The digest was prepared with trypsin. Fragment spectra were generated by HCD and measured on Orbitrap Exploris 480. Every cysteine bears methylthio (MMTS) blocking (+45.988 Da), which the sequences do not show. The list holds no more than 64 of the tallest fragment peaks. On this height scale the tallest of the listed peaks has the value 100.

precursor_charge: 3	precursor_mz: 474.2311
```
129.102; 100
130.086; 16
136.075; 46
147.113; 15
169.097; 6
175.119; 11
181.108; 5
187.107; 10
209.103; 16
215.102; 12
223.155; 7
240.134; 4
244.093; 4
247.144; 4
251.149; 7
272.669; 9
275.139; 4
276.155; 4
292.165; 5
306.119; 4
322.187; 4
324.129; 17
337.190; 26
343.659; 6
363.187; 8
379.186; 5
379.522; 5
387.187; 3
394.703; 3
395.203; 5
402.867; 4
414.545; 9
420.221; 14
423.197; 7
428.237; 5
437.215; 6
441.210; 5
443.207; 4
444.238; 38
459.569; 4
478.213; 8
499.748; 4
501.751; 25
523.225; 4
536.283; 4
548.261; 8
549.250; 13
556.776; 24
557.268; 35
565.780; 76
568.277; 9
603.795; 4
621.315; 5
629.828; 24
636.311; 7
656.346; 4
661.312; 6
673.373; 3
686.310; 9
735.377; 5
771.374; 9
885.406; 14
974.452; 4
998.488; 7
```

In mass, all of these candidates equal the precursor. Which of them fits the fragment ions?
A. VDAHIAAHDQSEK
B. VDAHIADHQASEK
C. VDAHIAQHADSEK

C fits best. Matched fragment ions of the b and y series: 13 for A, 13 for B and 18 for C.

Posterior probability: 0.99
Fragment ions: y1-H2O 129.102, y1-NH3 130.086, y1 147.113, a2 187.107, b2 215.102, y2 276.155, int(AHI) 322.187, int(DAH) 324.129, y6 2+ 343.659, y3 363.187, y10 3+ 379.186, y10 3+ isotope 379.522, a4 395.203, y11 3+ 402.867, b4 423.197, int(DAHI) 437.215, y12 3+ 441.210, y8 2+ 443.207, y4 478.213, y9 2+ 499.748, b5 536.283, y5 549.250, y10 2+ 568.277, y11 2+ 603.795, y12 2+ 661.312, y6 686.310, b7 735.377, y8 885.406, y9 998.488